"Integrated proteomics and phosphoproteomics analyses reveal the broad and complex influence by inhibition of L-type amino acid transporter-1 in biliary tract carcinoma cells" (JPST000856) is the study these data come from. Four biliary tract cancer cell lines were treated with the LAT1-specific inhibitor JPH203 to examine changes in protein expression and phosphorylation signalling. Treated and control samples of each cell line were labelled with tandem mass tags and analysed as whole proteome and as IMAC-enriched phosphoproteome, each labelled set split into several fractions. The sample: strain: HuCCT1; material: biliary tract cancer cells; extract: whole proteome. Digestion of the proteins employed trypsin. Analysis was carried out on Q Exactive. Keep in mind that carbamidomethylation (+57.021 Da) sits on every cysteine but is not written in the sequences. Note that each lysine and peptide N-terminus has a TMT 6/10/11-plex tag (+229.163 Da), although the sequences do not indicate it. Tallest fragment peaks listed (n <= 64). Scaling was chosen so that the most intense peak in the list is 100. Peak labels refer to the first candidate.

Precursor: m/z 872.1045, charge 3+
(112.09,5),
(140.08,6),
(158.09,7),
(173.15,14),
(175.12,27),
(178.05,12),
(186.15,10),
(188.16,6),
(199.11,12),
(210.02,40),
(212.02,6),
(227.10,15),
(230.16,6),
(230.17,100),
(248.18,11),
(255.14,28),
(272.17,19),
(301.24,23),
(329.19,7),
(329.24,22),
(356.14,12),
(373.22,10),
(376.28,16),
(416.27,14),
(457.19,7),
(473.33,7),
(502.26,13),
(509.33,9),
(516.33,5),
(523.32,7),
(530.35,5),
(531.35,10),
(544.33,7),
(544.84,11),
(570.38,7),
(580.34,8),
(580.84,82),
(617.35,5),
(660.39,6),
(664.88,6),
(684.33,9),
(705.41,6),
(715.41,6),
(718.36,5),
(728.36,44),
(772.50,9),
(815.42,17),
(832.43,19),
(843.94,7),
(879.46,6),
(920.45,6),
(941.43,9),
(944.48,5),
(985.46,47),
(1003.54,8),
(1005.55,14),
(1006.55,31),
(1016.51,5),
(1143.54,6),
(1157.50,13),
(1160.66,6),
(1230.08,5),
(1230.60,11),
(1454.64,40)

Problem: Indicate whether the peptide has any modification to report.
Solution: Yes, record deamidation on Q15.

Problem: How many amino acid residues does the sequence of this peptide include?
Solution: The peptide has 21 residues.

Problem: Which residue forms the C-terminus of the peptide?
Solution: Arginine [R].

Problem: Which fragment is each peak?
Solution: 112.09 imm(R-17), 158.09 y1-17, 175.12 y1, 199.11 int(TP), 227.10 int(Q(deam)P), 230.17 tag ion, 255.14 y2-17, 272.17 y2, 301.24 a1, 329.24 b1, 356.14 int(Q(deam)PE), 373.22 y3, 416.27 b2, 457.19 int(PEET), 502.26 y4, 516.33 a3, 523.32 b6^2, 544.33 b3, 580.84 b7^2, 617.35 int(GSKD), 664.88 b9^2, 728.36 y6, 815.42 b12^2, 843.94 b13^2, 879.46 b14^2, 985.46 y9, 1143.54 y20^2, 1157.50 y11, 1160.66 b7, 1454.64 y14

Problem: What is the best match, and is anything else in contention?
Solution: VSQGSKDPAEGDGAQ(deam)PEETPR, probability 99%

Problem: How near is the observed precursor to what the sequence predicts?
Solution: Calculated m/z 872.1047 implies an error of -0.3 ppm.

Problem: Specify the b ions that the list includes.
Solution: b1, b2, b3, b6, b7, b9, b12, b13 and b14.

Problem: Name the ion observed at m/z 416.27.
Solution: m/z 416.27 is due to b2, that is, the first 2 residues (VS), charge 1+.